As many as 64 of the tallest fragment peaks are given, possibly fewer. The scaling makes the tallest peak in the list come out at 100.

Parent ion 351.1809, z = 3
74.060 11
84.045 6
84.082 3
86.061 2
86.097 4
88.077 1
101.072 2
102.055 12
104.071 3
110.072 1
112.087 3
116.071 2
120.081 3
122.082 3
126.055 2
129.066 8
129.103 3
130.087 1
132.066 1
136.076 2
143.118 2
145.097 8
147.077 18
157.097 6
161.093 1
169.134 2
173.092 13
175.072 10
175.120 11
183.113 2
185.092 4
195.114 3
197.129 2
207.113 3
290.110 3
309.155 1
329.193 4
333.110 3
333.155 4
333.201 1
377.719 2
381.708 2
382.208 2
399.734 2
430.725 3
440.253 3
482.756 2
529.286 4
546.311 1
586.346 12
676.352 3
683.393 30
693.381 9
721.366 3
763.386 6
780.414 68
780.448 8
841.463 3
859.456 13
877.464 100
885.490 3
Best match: SSPSFTNRR [0.99]
PTMs: none; Mass error: +0.2 ppm; Backbone bonds with an ion: 6 of 8; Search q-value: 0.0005; Source protein: Leucine zipper protein 1 (LUZP1, Q86V48); Residues: 422-430; Measured neutral mass: 1050.521 Da; Order not shown by the fragments: T6-R8
Identified fragments: 74.060: Imm-T, 112.087: Imm-R-NH3, 120.081: Imm-F, 147.077: a2, 157.097: int SP-CO, 175.072: b2, 175.120: y1, 185.092: int SP, 381.708: y6-H2O^2, 430.725: y7-NH3^2, 482.756: y8^2, 529.286: y4-NH3, 546.311: y4, 676.352: y5-NH3, 693.381: y5, 763.386: y6-NH3, 780.414: y6, 859.456: y7-H2O, 877.464: y7

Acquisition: The sample derives from Homo sapiens. Experimental condition: extract: MHC class I immunoprecipitated peptides. The peptides under study were measured in the absence of a protease digestion step. Acquired on orbitrap.